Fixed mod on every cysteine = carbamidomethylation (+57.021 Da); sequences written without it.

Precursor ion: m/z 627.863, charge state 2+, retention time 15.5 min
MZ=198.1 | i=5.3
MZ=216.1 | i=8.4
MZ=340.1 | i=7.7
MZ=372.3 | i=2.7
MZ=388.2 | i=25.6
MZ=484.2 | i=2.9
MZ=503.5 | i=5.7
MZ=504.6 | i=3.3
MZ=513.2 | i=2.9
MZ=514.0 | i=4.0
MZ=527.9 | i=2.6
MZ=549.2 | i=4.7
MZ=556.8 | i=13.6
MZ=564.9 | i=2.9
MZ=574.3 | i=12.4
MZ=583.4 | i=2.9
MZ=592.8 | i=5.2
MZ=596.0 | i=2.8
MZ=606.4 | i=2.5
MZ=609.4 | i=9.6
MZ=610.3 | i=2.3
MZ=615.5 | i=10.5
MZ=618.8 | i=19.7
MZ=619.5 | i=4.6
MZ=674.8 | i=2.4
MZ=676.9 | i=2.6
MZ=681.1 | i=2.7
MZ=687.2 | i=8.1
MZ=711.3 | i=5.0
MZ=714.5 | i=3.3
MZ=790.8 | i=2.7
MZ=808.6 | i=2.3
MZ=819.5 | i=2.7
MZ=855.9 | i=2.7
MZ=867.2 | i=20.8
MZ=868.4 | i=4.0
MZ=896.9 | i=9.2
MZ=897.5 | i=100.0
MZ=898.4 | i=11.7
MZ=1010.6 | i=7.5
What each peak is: 388.2: y4; 574.3: y6; 687.2: y7; 897.5: y9; 556.8: y11++; 867.2: b9; 340.1: b4-H2O; 618.8: precursor-H2O++; 898.4: y9 isotope
Sequence: AASKPIIADGGVR, high, 99%
Molecular formula: C54H95N17O17; Calculated mass: 1253.7092 Da; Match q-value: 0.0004; Protein match: GMP reductase (guaC, A0A2T5IK28); Position in protein: 198-210; Taxon: Trichococcus patagoniensis; Measured neutral mass: 1253.711 Da; Residues whose order the peaks leave open: S3-K4, P5-I6, A8-D9, G10-R13

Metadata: Organism(s): Trichococcus patagoniensis. Sample details: strain: DSM 18806T; material: cells; treatment: growth at 0 °C; extract: French press lysate, in-gel tryptic digest; fraction: gel slice c. Enzyme used for proteolysis: trypsin. Fragment spectra were generated by CID and measured on LTQ Orbitrap. Fragment m/z values are accurate only to about 0.5.